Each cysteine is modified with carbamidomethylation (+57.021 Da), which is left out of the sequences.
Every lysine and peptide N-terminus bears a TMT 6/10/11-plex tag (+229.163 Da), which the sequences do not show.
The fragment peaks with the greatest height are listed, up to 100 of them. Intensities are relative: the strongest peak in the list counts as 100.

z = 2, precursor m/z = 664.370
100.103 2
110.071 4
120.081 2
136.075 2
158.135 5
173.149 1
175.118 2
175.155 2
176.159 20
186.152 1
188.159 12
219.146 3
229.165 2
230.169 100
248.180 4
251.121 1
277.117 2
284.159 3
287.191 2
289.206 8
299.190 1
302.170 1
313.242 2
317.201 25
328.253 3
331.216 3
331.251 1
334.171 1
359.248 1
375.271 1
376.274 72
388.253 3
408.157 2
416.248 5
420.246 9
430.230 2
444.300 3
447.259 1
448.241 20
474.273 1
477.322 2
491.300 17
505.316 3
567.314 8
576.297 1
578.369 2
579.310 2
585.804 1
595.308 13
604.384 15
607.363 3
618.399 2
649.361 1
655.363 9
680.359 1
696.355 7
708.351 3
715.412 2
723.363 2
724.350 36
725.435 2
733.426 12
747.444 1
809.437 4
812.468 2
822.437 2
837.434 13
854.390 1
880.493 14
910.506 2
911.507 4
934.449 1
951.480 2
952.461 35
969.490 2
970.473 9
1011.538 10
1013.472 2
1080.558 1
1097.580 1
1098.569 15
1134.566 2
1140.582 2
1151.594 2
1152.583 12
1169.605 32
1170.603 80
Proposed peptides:
1) SMFEIDK | 0.99
Mods: only the fixed ones
Chemical formula: C54[13C]8H100N10[15N]2O17S
Calculated monoisotopic mass: 1326.7259 Da
Intensity explained: 60%
Source protein: VWFA domain-containing protein (NEMVEDRAFT_v1g207953, A7S7E3)
Organism: Nematostella vectensis
Peak labels:
imm(F)	120.08
whole tag	230.17
internal FE	277.12
a1	289.21
b1	317.20
y1-NH3	359.25
y1	376.27
internal MFE	408.16
a2	420.25
b2-H2O	430.23
b2	448.24
y2-NH3	474.27
y2	491.30
a3	567.31
b3	595.31
y3	604.38
precursor-H2O²⁺	655.36
a4	696.36
y4-H2O	715.41
b4	724.35
y4	733.43
a5	809.44
b5	837.43
y5	880.49
b6-H2O	934.45
b6	952.46
y6	1011.54

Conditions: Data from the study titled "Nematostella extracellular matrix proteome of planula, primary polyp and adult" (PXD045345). Organism(s): Nematostella vectensis. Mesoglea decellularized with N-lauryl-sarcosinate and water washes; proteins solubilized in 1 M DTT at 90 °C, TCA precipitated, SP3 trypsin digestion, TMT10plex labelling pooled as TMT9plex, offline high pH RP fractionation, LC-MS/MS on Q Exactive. Experimental condition: material: decellularized mesoglea (extracellular matrix). Proteolysis: trypsin. Note that the instrument was Q Exactive.